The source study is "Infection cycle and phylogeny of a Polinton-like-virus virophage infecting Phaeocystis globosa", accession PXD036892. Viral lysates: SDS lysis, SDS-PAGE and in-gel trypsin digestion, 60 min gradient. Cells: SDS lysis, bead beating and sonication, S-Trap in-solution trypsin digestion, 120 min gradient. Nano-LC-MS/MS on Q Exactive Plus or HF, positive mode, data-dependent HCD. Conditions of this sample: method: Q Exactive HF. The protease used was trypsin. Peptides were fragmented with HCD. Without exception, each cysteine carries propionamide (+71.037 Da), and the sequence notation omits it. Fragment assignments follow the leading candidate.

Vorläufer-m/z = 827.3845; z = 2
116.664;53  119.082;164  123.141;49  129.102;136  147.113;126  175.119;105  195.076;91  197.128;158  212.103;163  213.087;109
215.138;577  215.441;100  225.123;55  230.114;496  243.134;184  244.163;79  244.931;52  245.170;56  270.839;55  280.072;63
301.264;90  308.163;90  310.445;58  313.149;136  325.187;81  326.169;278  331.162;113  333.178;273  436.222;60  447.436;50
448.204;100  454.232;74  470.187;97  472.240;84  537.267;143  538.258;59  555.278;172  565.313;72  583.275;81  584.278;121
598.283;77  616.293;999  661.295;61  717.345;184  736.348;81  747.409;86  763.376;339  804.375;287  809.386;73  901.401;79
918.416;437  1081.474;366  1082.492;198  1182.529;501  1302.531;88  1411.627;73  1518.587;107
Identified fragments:
- 616.293: y6
- 215.138: a2
- 1182.529: y11
- 230.114: int TQ
- 918.416: y9
- 1081.474: y10
- 804.375: y8
- 326.169: b3-H2O
- 333.178: y3
- 243.134: b2
- 717.345: y7
- 555.278: b5-H2O
- 212.103: int TQ-H2O
- 129.102: y1-H2O
- 313.149: int TQT-H2O
- 147.113: y1
- 331.162: int TQT
- 448.204: y4
- 470.187: int PADGE
- 472.240: b4
- 736.348: b6
- 598.283: y6-H2O
- 454.232: b4-H2O
- 1411.627: y13
- 225.123: b2-H2O
Ranked matches:
  EITQTYNSTPADGEK [confident]
Mods: none | Elemental formula: C69H108N18O29 | Bond coverage: 10 of 14 | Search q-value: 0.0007 | Observed mass: 1652.754 Da | Order not shown by the fragments: E1-I2, T3-Q4, P10-A11, G13-E14